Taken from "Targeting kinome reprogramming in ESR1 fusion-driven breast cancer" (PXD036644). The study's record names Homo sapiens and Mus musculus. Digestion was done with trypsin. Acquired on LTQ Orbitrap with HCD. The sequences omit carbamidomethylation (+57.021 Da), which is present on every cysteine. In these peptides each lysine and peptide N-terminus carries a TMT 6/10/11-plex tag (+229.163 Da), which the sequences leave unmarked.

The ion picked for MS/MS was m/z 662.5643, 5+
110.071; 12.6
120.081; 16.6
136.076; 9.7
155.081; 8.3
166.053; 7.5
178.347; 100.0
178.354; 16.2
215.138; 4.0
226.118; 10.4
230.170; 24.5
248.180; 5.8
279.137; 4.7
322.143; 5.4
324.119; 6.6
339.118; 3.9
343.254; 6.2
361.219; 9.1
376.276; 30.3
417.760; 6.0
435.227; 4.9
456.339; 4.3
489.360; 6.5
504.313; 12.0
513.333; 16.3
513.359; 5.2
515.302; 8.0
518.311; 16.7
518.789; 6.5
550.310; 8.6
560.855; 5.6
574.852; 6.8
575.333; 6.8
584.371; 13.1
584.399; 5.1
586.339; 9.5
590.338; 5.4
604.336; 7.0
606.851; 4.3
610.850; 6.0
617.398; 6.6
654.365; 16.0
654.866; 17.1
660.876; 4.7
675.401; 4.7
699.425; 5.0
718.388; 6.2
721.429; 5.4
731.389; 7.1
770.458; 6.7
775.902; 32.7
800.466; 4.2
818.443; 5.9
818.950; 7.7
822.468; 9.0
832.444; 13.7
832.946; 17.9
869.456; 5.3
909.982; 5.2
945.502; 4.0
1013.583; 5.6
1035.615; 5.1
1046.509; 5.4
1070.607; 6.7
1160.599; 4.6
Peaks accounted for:
376.276: y1
513.333: y2
584.371: y3
721.429: y4
361.219: y4++
417.760: y5++
518.789: y7++
575.333: y8++
610.850: y9++
654.365: y10++
343.254: b1
1013.583: b9
1070.607: b10
604.336: b11++
660.876: b12++
718.388: b13++
775.902: b14++
832.444: b15++
226.118: internal PGA
110.071: immonium H
230.170: intact tag
654.866: y10++ iso1
832.946: b15++ iso1
Peptide: IADALASAAGHLDDLPGALSALSDLHAHK
Confidence in the match: very strong, 99%
Elemental formula: C140[13C]8H240N38[15N]2O45; Mass error: -2.4 ppm; Bond coverage: 17 of 28; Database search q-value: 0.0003; Protein: Alpha-globin (Hbat1, A8DUV1); Location: 63-91; Taxon: Mus musculus; Precursor neutral mass: 3307.785 Da; Stretches of unproven order: A2-A9, P16-L19, S23-D24